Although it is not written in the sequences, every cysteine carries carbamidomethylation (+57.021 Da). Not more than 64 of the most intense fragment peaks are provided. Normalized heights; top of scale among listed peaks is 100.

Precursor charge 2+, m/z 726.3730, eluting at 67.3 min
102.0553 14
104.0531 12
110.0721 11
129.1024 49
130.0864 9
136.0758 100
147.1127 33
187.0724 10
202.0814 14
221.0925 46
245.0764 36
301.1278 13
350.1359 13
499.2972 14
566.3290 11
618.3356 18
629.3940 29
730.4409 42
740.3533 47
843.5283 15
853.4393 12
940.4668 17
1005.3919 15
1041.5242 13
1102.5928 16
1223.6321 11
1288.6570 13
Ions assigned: 147.1127 [y1 +K], 629.3940 [y5], 730.4409 [y6 +T], 843.5283 [y7 +L], 1102.5928 [y10 +GDS], 1288.6570 [y12 +GE], 221.0925 [b2 +YG], 350.1359 [b3 +E], 129.1024 [y1-18], 130.0864 [y1-17], 499.2972 [y4-17], 187.0724 [internal-GE], 102.0553 [immonium E], 136.0758 [immonium Y]
Interpretation: YGEGDSLTLQQLK (99%)
PTMs: none
Formula: C63H102N16O23
Error: +0.7 ppm
Explained intensity: 64%
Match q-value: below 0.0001
Source protein: Metal cation symporter ZIP14 (SLC39A14, Q15043)
Protein positions: 51-63
Order not fixed by the main ion series: G4-S6, L9-L12

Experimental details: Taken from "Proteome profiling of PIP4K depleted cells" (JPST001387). The sample is from Homo sapiens. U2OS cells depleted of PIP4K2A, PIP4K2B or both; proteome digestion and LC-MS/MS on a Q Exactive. Sample conditions: strain: U2OS; material: cells. The enzyme used for digestion was trypsin. The instrument used was Q Exactive.